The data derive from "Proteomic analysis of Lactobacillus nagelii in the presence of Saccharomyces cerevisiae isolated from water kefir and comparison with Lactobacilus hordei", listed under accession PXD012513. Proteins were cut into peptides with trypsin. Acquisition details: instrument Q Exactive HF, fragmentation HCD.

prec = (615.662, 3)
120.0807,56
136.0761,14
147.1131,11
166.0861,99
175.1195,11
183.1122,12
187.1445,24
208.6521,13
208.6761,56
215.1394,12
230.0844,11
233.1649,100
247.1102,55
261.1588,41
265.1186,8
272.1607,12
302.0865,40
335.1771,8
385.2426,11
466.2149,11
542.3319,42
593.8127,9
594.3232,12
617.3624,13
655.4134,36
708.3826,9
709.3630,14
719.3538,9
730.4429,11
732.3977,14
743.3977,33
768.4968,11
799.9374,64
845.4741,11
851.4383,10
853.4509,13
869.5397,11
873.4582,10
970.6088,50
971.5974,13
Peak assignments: y1 +K at 147.11; y3 +GM at 335.18; y4 +M at 466.21; y7 +GPV at 719.35; y14++ at 743.40; y15++ +I at 799.94; y16++ +M(ox) at 873.46; b2 +VM(ox) at 247.11; b2-CH4SO at 183.11
Match: VM(ox)IALREPSLGPVMGMK
Match probability: 0.90
Modified residues: oxidation on M2
Monoisotopic mass: 1843.9722 Da
Share of listed intensity explained: 21%
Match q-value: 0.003
Observed mass: 1843.964 Da
Stretches of unproven order: A4-L10, G11-V13, G15-M16